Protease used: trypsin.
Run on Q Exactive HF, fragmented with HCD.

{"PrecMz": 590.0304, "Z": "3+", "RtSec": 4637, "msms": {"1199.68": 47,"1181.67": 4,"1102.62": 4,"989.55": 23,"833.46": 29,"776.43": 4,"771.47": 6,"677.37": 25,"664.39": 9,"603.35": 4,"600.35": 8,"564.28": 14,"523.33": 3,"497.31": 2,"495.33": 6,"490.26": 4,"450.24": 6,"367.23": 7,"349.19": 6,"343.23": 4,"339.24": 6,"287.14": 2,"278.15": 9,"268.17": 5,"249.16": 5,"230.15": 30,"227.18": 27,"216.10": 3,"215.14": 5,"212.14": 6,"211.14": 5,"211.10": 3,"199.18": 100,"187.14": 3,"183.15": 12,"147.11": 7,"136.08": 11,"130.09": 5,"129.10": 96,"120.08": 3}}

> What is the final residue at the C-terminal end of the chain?
K, that is, lysine.

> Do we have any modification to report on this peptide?
No, none to report.

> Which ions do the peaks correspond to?
a2 = 199.18, y1-H2O = 129.10, y12 = 1199.68, int. TK = 230.15, y8 = 833.46, b2 = 227.18, y6 = 677.37, y10 = 989.55, y5 = 564.28, int. PI-CO = 183.15, y2 = 278.15, y13++ = 664.39, y12++ = 600.35, y1 = 147.11, int. PIGV = 367.23, y4 = 450.24, y15++ = 771.47, y3 = 349.19, int. TK-H2O = 212.14, int. KPI = 339.24, y1-NH3 = 130.09, int. PI = 211.14, int. IT = 215.14, int. PIG = 268.17, y7 = 776.43, int. ITK = 343.23, y12-H2O = 1181.67, int. NT = 216.10, int. PIGVGV = 523.33, int. IT-CO = 187.14, int. NTA = 287.14

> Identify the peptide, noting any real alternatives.
LIITKPIGVGVLNTAMK (99%)